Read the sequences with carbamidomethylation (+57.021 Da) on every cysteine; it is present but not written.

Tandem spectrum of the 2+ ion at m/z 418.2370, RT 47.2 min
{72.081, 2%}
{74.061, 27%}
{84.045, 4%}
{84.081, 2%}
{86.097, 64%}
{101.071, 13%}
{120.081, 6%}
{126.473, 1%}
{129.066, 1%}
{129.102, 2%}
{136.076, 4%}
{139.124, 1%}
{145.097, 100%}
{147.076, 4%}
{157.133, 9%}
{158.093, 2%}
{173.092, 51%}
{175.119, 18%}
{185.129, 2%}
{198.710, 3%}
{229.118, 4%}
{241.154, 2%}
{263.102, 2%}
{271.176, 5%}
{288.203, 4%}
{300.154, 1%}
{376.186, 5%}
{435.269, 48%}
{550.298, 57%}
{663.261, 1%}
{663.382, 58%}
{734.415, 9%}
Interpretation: TAIDFLR (99%)
Mods: none; Monoisotopic mass: 834.4600 Da; Precursor error: -0.6 ppm; Intensity explained: 92%; Bond coverage: 6 of 6; Source protein: Pep3/Vps18/deep orange domain-containing protein (SMACR_05357, A0A8S8ZDY3); Species: Sordaria macrospora; Precursor neutral mass: 834.459 Da; Stretches of unproven order: none
Assignments:
a1 74.061
immonium L/I 86.097
immonium F 120.081
a2 145.097
internal AI-CO 157.133
y1-NH3 158.093
b2 173.092
y1 175.119
internal AI 185.129
internal ID 229.118
internal DF 263.102
y2-NH3 271.176
y2 288.203
internal AID 300.154
internal IDF 376.186
y3 435.269
y4 550.298
y5 663.382
y6 734.415

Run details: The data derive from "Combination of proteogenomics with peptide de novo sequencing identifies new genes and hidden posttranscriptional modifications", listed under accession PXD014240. Species of origin: Sordaria macrospora. Conditions of this sample: strain: R19027 (wild type); genotype: wild type; genome: PRJNA391581; material: mycelium; time: 7 days; medium: BMM liquid medium; method: trypsin digestion, pH 8. The protein sample was treated with trypsin for digestion.